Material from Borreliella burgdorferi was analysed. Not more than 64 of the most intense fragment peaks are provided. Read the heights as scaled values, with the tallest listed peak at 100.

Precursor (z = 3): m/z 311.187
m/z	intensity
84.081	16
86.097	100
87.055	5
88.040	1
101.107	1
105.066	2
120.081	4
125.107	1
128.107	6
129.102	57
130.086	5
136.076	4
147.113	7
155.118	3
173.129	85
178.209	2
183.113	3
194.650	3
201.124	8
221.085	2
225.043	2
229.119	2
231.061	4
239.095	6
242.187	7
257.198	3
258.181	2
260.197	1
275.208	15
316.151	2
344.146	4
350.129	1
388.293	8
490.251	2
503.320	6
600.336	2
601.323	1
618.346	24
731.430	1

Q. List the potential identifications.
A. SIIDN[+0.9840]LKK
Match confidence: 0.99
Could also be: -

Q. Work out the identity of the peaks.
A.
immonium K-NH3 84.081
immonium L/I 86.097
immonium D 88.040
immonium K 101.107
y1-H2O 129.102
y1-NH3 130.086
y1 147.113
a2 173.129
b2-H2O 183.113
y3++ 194.650
b2 201.124
ID internal 229.119
DN[+0.9840] internal 231.061
LK internal 242.187
y2-H2O 257.198
y2-NH3 258.181
y2 275.208
IDN[+0.9840] internal 344.146
y3 388.293
y4 503.320
y5-H2O 600.336
y5-NH3 601.323
y5 618.346
y6 731.430

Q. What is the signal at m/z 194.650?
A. You are looking at y3++ at m/z 194.650, which corresponds to the last 3 residues (LKK), charge 2+.

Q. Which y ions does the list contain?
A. y1, y2, y3, y4, y5 and y6.

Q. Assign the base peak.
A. The peak at m/z 86.097 is the ion immonium L/I, which here means the immonium ion of leucine or isoleucine.

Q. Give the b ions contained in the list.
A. b2.